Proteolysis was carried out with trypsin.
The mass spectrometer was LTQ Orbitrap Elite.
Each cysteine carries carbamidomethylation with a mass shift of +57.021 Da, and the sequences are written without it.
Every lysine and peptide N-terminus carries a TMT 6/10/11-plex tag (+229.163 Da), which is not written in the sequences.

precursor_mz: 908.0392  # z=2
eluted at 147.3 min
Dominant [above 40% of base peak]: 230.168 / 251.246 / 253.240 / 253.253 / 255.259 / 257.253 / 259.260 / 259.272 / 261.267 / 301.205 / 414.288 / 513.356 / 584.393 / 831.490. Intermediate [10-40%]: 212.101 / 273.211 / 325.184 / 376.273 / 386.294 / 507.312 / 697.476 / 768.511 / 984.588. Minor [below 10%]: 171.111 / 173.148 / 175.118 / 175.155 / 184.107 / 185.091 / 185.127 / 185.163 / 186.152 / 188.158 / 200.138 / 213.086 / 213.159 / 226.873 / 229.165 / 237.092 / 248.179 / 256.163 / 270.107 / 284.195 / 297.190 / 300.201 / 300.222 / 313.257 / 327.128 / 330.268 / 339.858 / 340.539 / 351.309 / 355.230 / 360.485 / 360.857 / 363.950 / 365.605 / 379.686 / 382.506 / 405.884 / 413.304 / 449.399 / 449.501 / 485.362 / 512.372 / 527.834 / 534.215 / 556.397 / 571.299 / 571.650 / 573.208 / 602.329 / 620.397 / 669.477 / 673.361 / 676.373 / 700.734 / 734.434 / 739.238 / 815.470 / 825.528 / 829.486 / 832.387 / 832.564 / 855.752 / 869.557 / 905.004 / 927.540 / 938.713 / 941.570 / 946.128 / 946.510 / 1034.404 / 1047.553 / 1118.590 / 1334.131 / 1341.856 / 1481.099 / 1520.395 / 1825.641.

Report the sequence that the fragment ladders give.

Precursor neutral mass is 1814.064 Da (m/z 908.0392, charge state 2+).

y series from the C-terminal end, starting value H2O + H+ (19.018):
y1 376.273: +357.255 = K(+229.16)
y2 507.312: +131.039 = M
y3 620.397: +113.085 = L/I
y4 734.434: +114.037 = N
y5 831.490: +97.056 = P
y6 946.510: +115.020 = D
y7 1047.553: +101.043 = T
y8 1118.590: +71.037 = A
From the final y ion to the full peptide (MH+): 696.48 = residues left unassigned

Series: b; read from: N-terminus; start: a proton (1.007):
b1 301.205: +300.198 = A with the terminal +229.16
b2 414.288: +113.083 = L/I
b3 513.356: +99.068 = V
b4 584.393: +71.037 = A
b5 697.476: +113.083 = L/I
b6 768.511: +71.035 = A
b7 869.557: +101.046 = T
b8 984.588: +115.031 = D

Record: peptide AIVALATDPNIMK, matched; mass 1814.074 Da, calculated. Note that the steps do not separate L from I.

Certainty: 99%
Ion assignments: 230.168 is whole tag; 301.205 is b1; 414.288 is b2; 584.393 is b4; 831.490 is y5; 513.356 is b3; 697.476 is b5; 507.312 is y2; 376.273 is y1; 273.211 is a1; 386.294 is a2; 984.588 is b8; 768.511 is b6; 212.101 is int(PN); 325.184 is int(PNI); 620.397 is y3; 485.362 is a3; 185.127 is int(AL); 284.195 is int(IVA); 669.477 is a5; 869.557 is b7; 327.128 is int(DPN); 556.397 is a4; 1118.590 is y8; 734.434 is y4; 946.510 is y6; 355.230 is int(VALA); 171.111 is int(VA); 213.159 is int(IV); 185.091 is int(DP-CO); 213.086 is int(DP); 1047.553 is y7; 185.163 is int(IV-CO); 184.107 is int(PN-CO); 256.163 is int(ALA)